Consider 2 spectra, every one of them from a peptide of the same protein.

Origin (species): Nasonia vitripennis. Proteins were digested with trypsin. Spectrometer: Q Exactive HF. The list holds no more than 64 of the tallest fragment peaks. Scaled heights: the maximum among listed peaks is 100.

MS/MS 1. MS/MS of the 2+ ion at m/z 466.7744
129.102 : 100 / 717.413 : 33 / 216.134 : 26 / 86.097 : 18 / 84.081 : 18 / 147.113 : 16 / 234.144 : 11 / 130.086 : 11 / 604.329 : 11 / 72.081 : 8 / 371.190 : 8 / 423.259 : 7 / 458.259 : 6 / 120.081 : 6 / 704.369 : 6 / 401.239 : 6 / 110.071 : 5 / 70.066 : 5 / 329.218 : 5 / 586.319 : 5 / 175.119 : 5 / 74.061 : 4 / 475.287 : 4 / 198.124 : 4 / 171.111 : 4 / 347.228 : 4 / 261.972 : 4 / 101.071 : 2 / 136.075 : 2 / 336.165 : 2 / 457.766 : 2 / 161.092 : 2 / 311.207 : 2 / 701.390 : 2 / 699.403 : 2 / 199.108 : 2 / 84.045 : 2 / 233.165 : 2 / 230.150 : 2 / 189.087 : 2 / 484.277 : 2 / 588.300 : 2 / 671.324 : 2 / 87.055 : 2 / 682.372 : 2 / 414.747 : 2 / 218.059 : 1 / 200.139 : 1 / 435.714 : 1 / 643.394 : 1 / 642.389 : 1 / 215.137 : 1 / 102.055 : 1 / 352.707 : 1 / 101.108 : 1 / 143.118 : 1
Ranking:
  SKLEQISK (confidence 0.99)
Ions assigned:
129.102: y1-18
717.413: y6
216.134: b2
86.097: Imm-L/I
84.081: Imm-K-17
147.113: y1
234.144: y2
130.086: y1-17
604.329: y5
371.190: internal-LEQ
423.259: y7(2+)
458.259: b4
329.218: b3
586.319: b5
475.287: y4
198.124: b2-18
347.228: y3
101.071: Imm-Q
457.766: parent-18(2+)
311.207: b3-18
699.403: b6
199.108: b2-17
84.045: Imm-E-18
484.277: internal-LEQI
682.372: b6-17
414.747: y7-17(2+)
102.055: Imm-E
101.108: Imm-K

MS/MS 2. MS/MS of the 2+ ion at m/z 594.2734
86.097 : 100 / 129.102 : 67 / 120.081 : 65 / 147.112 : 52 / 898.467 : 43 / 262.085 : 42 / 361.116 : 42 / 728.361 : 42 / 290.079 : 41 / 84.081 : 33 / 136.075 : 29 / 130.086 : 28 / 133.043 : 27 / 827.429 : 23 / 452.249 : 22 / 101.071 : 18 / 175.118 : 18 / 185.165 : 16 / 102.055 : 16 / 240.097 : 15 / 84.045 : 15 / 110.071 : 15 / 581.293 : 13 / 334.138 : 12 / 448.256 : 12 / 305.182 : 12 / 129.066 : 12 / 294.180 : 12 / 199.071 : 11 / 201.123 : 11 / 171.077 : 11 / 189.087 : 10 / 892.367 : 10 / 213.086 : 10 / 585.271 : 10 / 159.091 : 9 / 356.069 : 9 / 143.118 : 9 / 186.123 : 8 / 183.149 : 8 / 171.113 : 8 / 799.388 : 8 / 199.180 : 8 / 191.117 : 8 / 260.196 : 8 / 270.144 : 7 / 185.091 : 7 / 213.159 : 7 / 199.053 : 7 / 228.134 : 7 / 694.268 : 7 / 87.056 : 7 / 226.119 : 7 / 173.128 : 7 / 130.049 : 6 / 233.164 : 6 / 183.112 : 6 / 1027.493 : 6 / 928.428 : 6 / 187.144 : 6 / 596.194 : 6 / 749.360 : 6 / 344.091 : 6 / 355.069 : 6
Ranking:
  C(cam)EAVFEFGTK (confidence 0.99)
Ions assigned:
129.102: y1-18
120.081: Imm-F
147.112: y1
898.467: y8
262.085: a2
361.116: b3
728.361: y6
290.079: b2
84.081: Imm-K-17
130.086: y1-17
133.043: a1
827.429: y7
452.249: y4
102.055: Imm-E
84.045: Imm-E-18
581.293: y5
334.138: internal-EFG
305.182: y3
585.271: parent-18(2+)
143.118: internal-AV-28
171.113: internal-AV

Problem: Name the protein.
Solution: Eukaryotic translation initiation factor 2A (A0A7M6UUZ8).

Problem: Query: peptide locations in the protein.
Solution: CEAVFEFGTK (305-314), SKLEQISK (543-550).

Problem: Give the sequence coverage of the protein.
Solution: Of the 584 residues in the protein, the peptides cover 18, or 3%.